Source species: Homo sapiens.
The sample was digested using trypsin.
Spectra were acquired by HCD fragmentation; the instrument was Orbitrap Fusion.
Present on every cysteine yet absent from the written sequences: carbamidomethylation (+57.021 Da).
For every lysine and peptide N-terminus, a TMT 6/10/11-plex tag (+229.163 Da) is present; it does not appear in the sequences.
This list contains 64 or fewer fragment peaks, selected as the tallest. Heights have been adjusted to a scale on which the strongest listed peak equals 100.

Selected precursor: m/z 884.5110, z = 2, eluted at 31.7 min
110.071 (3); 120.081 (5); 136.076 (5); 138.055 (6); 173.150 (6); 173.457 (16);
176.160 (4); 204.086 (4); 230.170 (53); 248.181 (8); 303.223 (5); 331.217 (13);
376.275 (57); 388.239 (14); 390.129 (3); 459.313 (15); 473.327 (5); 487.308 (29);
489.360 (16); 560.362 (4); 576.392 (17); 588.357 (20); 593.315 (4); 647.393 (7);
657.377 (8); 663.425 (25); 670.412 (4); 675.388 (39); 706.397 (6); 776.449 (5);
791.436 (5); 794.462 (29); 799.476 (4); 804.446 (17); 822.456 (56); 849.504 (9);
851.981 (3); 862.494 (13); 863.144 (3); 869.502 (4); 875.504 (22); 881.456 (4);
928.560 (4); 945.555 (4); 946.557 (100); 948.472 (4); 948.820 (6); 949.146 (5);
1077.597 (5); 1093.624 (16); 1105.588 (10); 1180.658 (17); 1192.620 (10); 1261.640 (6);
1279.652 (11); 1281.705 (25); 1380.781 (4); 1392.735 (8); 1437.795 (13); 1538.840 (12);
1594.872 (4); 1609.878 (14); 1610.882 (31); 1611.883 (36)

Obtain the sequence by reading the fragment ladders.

The neutral mass calculated from the precursor m/z 884.5110 and charge 2+ is 1767.007 Da.

y ladder as read from the C-terminus, with water plus a proton (19.018) as the base:
y1 376.275: +357.257 = K(+229.16)
y2 489.360: +113.085 = L/I
y3 576.392: +87.032 = S
y4 663.425: +87.033 = S
y5 849.504: +186.079 = W
y6 946.557: +97.053 = P
y7 1093.624: +147.067 = F
y8 1180.658: +87.034 = S
y9 1281.705: +101.047 = T
y10 1380.781: +99.076 = V
y11 1437.795: +57.014 = G
MH+ exceeds the last y ion by 330.22, corresponding to T with the terminal +229.16

Stepping through the b ions from the N-terminus, beginning from a proton (1.007):
b1 331.217: +330.210 = T with the terminal +229.16
b2 388.239: +57.022 = G
b3 487.308: +99.069 = V
b4 588.357: +101.049 = T
b5 675.388: +87.031 = S
b6 822.456: +147.068 = F
b8 1105.588: +283.132 = a mass that would fit P + W
b9 1192.620: +87.032 = S
b10 1279.652: +87.032 = S
b11 1392.735: +113.083 = L/I
Between the last b ion and the whole peptide (MH+ - H2O): 357.27 = K(+229.16)

The matching sequence is TGVTSFPWSSIK, which has a calculated mass of 1766.997 Da. The ladders do not distinguish L from I.

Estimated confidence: 99%
Ions assigned:
120.081: imm. F
230.170: whole tag
303.223: a1+
331.217: b1+
376.275: y1+
388.239: b2+
459.313: a3+
487.308: b3+
489.360: y2+
560.362: a4+
576.392: y3+
588.357: b4+
647.393: a5+
657.377: b5-H2O+
663.425: y4+
675.388: b5+
794.462: a6+
804.446: b6-H2O+
822.456: b6+
849.504: y5+
875.504: parent-H2O++
946.557: y6+
1077.597: a8+
1093.624: y7+
1105.588: b8+
1180.658: y8+
1192.620: b9+
1261.640: b10-H2O+
1279.652: b10+
1281.705: y9+
1380.781: y10+
1392.735: b11+
1437.795: y11+